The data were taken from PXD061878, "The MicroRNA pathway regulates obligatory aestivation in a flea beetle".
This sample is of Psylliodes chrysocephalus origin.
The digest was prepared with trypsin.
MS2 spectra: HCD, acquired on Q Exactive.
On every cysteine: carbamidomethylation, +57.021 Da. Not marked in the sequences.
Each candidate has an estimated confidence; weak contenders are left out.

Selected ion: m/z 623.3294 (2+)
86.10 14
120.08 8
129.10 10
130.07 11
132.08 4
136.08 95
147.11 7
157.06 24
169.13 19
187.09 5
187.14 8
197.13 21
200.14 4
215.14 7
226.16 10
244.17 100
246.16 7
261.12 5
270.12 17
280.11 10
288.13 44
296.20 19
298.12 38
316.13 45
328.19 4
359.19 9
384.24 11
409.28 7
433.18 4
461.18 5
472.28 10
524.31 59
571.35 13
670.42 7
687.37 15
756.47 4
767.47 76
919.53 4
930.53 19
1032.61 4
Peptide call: EWYPVVLDPK
Chance of being right: 99%
Mods: none
Chemical formula: C61H88N12O16
Monoisotopic mass: 1244.6441 Da
Precursor mass error: +0.1 ppm
Matched intensity: 82%
Organism: Psylliodes chrysocephalus
Precursor neutral mass: 1244.644 Da
Order not shown by the fragments: E1-W2
Peak labels: 86.10 = imm(L/I); 129.10 = y1-H2O+; 136.08 = imm(Y); 147.11 = y1+; 169.13 = internal-PV-CO; 197.13 = internal-PV; 226.16 = y2-H2O+; 244.17 = y2+; 261.12 = internal-YP; 288.13 = a2+; 296.20 = internal-PVV; 298.12 = b2-H2O+; 316.13 = b2+; 328.19 = internal-VLD; 359.19 = y3+; 384.24 = y7++; 409.28 = internal-PVVL; 461.18 = b3-H2O+; 472.28 = y4+; 524.31 = internal-PVVLD; 571.35 = y5+; 670.42 = y6+; 767.47 = y7+; 930.53 = y8+